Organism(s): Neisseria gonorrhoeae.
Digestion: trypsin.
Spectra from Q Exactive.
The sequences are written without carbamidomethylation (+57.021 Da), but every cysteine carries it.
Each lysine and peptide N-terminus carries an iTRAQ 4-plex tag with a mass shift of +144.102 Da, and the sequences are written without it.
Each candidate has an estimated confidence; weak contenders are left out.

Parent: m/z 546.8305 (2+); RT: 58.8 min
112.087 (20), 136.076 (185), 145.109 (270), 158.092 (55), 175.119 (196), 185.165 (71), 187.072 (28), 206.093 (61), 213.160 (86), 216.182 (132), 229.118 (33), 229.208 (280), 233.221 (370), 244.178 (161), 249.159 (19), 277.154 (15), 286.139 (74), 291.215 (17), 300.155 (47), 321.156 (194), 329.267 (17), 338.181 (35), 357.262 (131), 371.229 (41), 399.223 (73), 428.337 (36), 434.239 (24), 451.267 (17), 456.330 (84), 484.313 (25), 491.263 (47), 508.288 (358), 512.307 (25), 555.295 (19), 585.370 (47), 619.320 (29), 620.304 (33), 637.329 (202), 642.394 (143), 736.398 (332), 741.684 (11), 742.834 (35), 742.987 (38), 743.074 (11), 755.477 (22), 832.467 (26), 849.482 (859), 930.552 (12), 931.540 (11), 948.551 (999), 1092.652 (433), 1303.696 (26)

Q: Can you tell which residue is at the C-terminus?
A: R (arginine).

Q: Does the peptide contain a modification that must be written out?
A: No, none.

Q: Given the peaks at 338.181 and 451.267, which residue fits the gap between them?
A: The peaks are 113.086 apart, matching leucine or isoleucine (L/I) with residue mass 113.084.

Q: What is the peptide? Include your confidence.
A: VLVEGLYR, probability 99%

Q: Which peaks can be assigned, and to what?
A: 112.09 [imm(R-NH3)], 136.08 [imm(Y)], 145.11 [whole tag], 158.09 [y(1)-NH3], 175.12 [y(1)], 185.17 [LV-CO internal], 187.07 [EG internal], 213.16 [LV internal], 216.18 [a(1)], 229.12 [VE internal], 244.18 [b(1)], 249.16 [LY-CO internal], 277.15 [LY internal], 286.14 [VEG internal], 300.16 [EGL internal], 321.16 [y(2)-NH3], 329.27 [a(2)], 338.18 [y(2)], 357.26 [b(2)], 399.22 [LVEG internal], 428.34 [a(3)], 434.24 [y(3)-NH3], 451.27 [y(3)], 456.33 [b(3)], 491.26 [y(4)-NH3], 508.29 [y(4)], 585.37 [b(4)], 619.32 [y(5)-H2O], 620.30 [y(5)-NH3], 637.33 [y(5)], 642.39 [b(5)], 736.40 [y(6)], 755.48 [b(6)], 849.48 [y(7)], 1092.65 [precursor]

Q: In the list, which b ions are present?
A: b1, b2, b3, b4, b5 and b6.

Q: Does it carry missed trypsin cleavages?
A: Count: 0.